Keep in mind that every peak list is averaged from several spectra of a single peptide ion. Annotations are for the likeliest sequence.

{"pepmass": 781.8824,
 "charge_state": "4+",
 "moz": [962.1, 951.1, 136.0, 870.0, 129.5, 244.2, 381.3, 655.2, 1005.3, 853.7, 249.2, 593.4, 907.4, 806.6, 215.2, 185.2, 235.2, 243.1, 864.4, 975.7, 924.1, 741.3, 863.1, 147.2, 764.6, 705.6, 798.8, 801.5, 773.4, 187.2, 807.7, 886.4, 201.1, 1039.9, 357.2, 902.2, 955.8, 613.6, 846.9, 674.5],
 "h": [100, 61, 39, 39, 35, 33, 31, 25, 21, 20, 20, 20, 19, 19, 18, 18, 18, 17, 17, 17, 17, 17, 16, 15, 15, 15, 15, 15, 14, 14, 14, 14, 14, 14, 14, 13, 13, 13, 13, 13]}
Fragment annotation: 147.2 y1 | 381.3 y3 | 593.4 y5 | 1005.3 y18^2 | 243.1 b2 | 357.2 b3 | 864.4 b15^2 | 215.2 a2 | 806.6 y8 or b14^2 | 136.0 imm(Y)
Ranking:
1) IENMTILGEDVHVC[+57.0215]DEVYSNGGVVLPHK, 0.90
Mods: carbamidomethylation on C14 | Elemental formula: C135H214N36O45S2 | Cleavages seen: 7 of 27 | Order not shown by the fragments: I1-E2, M4-D10, V11-D15, E16-V23, V24-L25, P26-H27

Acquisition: Source organism: Zea mays. Frag. method: HCD. Fragments were measured at unit resolution, so match them within 0.5 m/z.